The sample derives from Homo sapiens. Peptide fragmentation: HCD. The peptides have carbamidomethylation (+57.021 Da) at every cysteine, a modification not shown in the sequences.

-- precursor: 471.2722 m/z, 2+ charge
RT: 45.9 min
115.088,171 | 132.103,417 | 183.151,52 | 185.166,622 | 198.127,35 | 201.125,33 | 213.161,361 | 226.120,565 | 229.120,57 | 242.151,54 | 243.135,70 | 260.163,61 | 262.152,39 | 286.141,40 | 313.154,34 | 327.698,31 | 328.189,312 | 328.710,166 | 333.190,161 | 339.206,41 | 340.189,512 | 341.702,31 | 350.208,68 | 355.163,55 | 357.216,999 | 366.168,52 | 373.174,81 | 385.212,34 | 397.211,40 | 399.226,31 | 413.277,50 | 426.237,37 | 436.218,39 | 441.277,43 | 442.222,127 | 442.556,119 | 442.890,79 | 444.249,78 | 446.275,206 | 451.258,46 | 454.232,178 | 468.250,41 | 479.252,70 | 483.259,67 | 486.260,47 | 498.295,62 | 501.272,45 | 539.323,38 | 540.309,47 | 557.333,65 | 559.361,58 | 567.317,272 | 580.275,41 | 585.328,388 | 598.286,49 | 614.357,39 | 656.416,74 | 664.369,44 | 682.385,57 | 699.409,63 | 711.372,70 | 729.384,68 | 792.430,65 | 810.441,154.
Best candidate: VLDLGSPQL, very high
Calculated mass: 940.5229 Da
Bonds covered: 7 of 8
From protein: Aspartyl aminopeptidase (DNPEP, Q9ULA0)
Protein positions: 439-447
Order not shown by the fragments: V1-L2
Fragment ions:
| m/z | ion |
|---|---|
| 132.103 | y(1) |
| 185.166 | a(2) |
| 198.127 | PQ-CO internal |
| 201.125 | LD-CO internal |
| 213.161 | b(2) |
| 226.120 | PQ internal |
| 229.120 | LD internal |
| 242.151 | y(2)-H2O |
| 243.135 | y(2)-NH3 |
| 260.163 | y(2) |
| 286.141 | DLG internal |
| 313.154 | SPQ internal |
| 328.189 | b(3) |
| 339.206 | y(3)-H2O |
| 340.189 | y(3)-NH3 |
| 357.216 | y(3) |
| 373.174 | DLGS internal |
| 399.226 | LDLG internal |
| 413.277 | a(4) |
| 426.237 | y(4)-H2O |
| 441.277 | b(4) |
| 444.249 | y(4) |
| 483.259 | y(5)-H2O |
| 498.295 | b(5) |
| 501.272 | y(5) |
| 557.333 | a(6) |
| 567.317 | b(6)-H2O |
| 585.328 | b(6) |
| 614.357 | y(6) |
| 664.369 | b(7)-H2O |
| 682.385 | b(7) |
| 711.372 | y(7)-H2O |
| 729.384 | y(7) |
| 792.430 | b(8)-H2O |
| 810.441 | b(8) |